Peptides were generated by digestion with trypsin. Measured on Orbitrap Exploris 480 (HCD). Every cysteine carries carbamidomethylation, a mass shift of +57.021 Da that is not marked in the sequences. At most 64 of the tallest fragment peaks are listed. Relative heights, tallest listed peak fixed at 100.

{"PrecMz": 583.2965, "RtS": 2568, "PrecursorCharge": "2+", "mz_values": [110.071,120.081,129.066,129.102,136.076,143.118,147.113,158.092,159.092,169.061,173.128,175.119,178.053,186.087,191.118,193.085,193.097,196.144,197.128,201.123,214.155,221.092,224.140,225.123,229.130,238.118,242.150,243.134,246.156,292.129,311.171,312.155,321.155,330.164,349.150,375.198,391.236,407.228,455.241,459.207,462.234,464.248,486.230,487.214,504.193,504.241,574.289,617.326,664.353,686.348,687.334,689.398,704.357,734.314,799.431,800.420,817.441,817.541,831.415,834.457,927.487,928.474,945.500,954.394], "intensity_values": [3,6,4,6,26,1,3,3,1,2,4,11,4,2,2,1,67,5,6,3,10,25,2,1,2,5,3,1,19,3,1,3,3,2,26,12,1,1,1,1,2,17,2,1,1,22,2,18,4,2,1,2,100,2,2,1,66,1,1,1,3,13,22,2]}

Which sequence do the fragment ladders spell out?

For precursor m/z 583.2965 and charge 2+: neutral mass 1164.578 Da.

y ladder, read from the C-terminal end, beginning with water plus a proton (19.018):
y1 175.119: +156.101 = R
y2 246.156: +71.037 = A
y3 375.198: +129.042 = E
y4 504.241: +129.043 = E
y5 617.326: +113.085 = L/I
y6 704.357: +87.031 = S
y7 817.441: +113.084 = L/I
y8 945.500: +128.059 = Q
The last y ion falls 220.09 short of MH+, which corresponds to a gap that may be G + Y (this step gives no order)

b ions, from the N-terminus, starting at a proton (1.007):
b2 221.092: +220.085 = a gap that may be G + Y (this step gives no order)
b3 349.150: +128.058 = Q
b4 462.234: +113.084 = L/I

Combined: <gap 220.085>QLSLEEAR. These steps give only the mass of each gap. I and L are not distinguished.

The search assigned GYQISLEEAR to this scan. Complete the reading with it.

The gap of 220.085 is GY, calculated 220.085.
Whole peptide: calculated 1164.578 Da, measured 1164.578.

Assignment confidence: 99%
Peaks accounted for:
| m/z | ion |
|---|---|
| 136.076 | immonium Y |
| 158.092 | y1-NH3 |
| 173.128 | internal IS-CO |
| 175.119 | y1 |
| 193.097 | a2 |
| 201.123 | internal IS |
| 214.155 | internal QI-CO |
| 221.092 | b2 |
| 225.123 | internal LE-H2O |
| 229.130 | y2-NH3 |
| 242.150 | internal QI |
| 243.134 | internal LE |
| 246.156 | y2 |
| 292.129 | internal YQ |
| 312.155 | internal SLE-H2O |
| 321.155 | a3 |
| 330.164 | internal SLE |
| 349.150 | b3 |
| 375.198 | y3 |
| 459.207 | internal SLEE |
| 462.234 | b4 |
| 464.248 | y8-H2O++ |
| 486.230 | y4-H2O |
| 487.214 | y4-NH3 |
| 504.241 | y4 |
| 574.289 | p-H2O++ |
| 617.326 | y5 |
| 686.348 | y6-H2O |
| 687.334 | y6-NH3 |
| 704.357 | y6 |
| 799.431 | y7-H2O |
| 800.420 | y7-NH3 |
| 817.441 | y7 |
| 927.487 | y8-H2O |
| 928.474 | y8-NH3 |
| 945.500 | y8 |